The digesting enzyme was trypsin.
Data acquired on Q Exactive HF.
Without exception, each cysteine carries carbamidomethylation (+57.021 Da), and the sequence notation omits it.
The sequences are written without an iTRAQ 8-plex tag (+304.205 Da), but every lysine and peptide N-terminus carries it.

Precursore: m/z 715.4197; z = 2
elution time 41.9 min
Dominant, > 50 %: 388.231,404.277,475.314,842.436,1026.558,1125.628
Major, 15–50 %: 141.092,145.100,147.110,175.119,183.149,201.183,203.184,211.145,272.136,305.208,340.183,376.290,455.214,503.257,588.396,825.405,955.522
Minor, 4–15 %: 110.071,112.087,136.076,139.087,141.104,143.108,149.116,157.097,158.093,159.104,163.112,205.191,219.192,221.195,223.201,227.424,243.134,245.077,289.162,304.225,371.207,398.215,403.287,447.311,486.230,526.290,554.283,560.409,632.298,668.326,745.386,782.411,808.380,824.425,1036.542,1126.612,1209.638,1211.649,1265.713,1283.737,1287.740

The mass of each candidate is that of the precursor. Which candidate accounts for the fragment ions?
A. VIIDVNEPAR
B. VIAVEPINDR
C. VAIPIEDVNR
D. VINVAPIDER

C, peptide VAIPIEDVNR. Tally of matched b and y ions: 3 for A, 5 for B, 12 for C and 3 for D.

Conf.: 0.99
Annotation:
112.087: imm R-17
158.093: y1-17
175.119: y1
183.149: internal-IP-28
211.145: internal-IP
243.134: internal-IE
245.077: internal-ED
272.136: y2-17
289.162: y2
371.207: y3-17
376.290: a1
388.231: y3
404.277: b1
455.214: internal-PIED
475.314: b2
486.230: y4-17
503.257: y4
554.283: internal-PIEDV
560.409: a3
588.396: b3
632.298: y5
668.326: internal-PIEDVN
745.386: y6
824.425: y7-18
825.405: y7-17
842.436: y7
955.522: y8
1026.558: y9